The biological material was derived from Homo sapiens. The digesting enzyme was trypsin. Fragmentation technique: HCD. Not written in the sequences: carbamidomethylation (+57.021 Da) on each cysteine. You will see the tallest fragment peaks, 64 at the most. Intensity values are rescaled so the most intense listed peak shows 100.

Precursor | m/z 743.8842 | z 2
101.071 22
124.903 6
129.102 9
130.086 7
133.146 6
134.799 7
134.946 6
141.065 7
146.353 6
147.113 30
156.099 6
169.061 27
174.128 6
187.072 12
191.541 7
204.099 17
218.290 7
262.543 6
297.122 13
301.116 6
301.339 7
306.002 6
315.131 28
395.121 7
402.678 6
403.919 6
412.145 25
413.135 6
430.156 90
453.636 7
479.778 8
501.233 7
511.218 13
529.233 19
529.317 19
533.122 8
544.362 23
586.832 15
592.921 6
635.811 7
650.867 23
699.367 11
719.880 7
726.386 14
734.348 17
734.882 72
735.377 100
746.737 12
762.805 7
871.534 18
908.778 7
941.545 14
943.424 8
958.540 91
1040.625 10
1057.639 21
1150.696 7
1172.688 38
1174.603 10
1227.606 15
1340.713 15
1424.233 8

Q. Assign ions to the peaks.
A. 147.113 is y1 +K, 544.362 is y4 +RQI, 958.540 is y8, 479.778 is y8++, 529.317 is y9++ +V, 586.832 is y10++ +D, 650.867 is y11++ +Q, 187.072 is b2 +(+42.01)-SG, 315.131 is b3 +Q, 430.156 is b4 +D, 529.233 is b5 +V, 943.424 is b9, 129.102 is y1-H2O, 130.086 is y1-NH3, 1340.713 is y12-NH3, 169.061 is b2-H2O, 297.122 is b3-H2O, 412.145 is b4-H2O, 413.135 is b4-NH3, 511.218 is b5-H2O, 501.233 is a5, 734.882 is prec-H2O++, 735.377 is prec-NH3++, 301.116 is internal GQD, 101.071 is immonium Q

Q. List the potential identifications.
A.
- (+42.01)-SGQDVSQAQRQIK 0.99

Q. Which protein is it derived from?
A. Putative neutrophil cytosol factor 1B (NCF1B, A6NI72), residues 284 to 296 (not unique: other genes encoding it, 2).

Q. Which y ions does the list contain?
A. y1, y4, y8, y9, y10 and y11.

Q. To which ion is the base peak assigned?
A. The peak at m/z 735.377 is assigned to prec-NH3++, which represents the whole peptide after loss of ammonia.

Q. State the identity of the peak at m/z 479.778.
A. The peak at m/z 479.778 is assigned to y8++, which represents the last 8 residues (SQAQRQIK), charge 2+.